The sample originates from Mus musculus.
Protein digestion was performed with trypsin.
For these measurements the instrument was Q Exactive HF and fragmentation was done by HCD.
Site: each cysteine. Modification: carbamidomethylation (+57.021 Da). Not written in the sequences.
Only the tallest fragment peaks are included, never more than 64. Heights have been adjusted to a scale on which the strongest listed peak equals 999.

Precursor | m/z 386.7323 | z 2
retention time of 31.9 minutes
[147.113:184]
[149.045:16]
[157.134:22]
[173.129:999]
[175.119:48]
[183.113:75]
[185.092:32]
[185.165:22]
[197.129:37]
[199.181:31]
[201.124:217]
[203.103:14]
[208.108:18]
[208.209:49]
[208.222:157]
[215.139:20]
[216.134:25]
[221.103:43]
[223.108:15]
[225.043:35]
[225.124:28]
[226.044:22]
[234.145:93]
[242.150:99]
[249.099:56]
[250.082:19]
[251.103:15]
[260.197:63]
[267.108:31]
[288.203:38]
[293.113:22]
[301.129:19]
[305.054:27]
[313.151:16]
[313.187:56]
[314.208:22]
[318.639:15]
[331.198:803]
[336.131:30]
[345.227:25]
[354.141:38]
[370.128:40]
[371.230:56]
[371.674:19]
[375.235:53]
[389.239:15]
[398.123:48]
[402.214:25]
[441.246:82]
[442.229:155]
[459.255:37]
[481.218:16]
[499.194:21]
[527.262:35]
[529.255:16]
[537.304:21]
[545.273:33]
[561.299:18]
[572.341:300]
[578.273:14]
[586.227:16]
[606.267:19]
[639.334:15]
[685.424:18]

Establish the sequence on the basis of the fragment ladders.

The precursor is at m/z 386.7323, its charge is 2+, and its neutral mass is 771.450 Da.

The y-ion series, read from the C-terminus, with a start of 19.018 (water plus a proton):
y1 147.113: +128.095 = K
y2 234.145: +87.032 = S
y3 331.198: +97.053 = P
y4 459.255: +128.057 = Q
y5 572.341: +113.086 = L/I
y6 685.424: +113.083 = L/I
Step from the final y ion to the whole peptide (MH+): 87.03 = S

b series, N-terminal end first, starting from the mass of a proton (1.007):
b2 201.124: +200.117 = a gap consistent with L/I + S, or T + V
b3 314.208: +113.084 = L/I

Peptide match SLLQPSK; calc. mass 771.449 Da. Caveat: nothing in these steps tells L from I.

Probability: 99%
Annotated peaks:
ion	m/z
y1	147.113
a2	173.129
b2-H2O	183.113
int. PS	185.092
b2	201.124
y2-H2O	216.134
y2	234.145
int. LQ	242.150
int. QPS	313.151
y3-H2O	313.187
b3	314.208
y3	331.198
y4-H2O	441.246
y4-NH3	442.229
y4	459.255
y5	572.341
y6	685.424